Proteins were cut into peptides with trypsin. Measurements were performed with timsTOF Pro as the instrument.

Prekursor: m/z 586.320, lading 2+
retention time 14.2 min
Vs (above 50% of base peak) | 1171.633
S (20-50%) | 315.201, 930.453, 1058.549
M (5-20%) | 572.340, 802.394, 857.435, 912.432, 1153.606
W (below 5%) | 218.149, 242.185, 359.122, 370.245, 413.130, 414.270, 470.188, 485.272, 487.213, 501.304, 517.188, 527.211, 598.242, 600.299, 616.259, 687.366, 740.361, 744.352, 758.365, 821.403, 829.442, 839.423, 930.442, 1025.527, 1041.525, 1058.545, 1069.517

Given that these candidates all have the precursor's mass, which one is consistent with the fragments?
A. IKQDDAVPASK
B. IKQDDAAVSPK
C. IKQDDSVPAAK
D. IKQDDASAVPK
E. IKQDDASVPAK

The answer is E.

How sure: 99%
Peak identities:
mz,ion
218.149,y2
315.201,y3
414.270,y4
501.304,y5
572.340,y6
687.366,y7
802.394,y8
930.453,y9
1058.549,y10
242.185,b2
370.245,b3
485.272,b4
600.299,b5
758.365,b7
857.435,b8
1025.527,b10
912.432,y9-H2O
1041.525,y10-NH3
740.361,b7-H2O
839.423,b8-H2O
829.442,a8
1171.633,parent
359.122,int(QDD)
487.213,int(KQDD)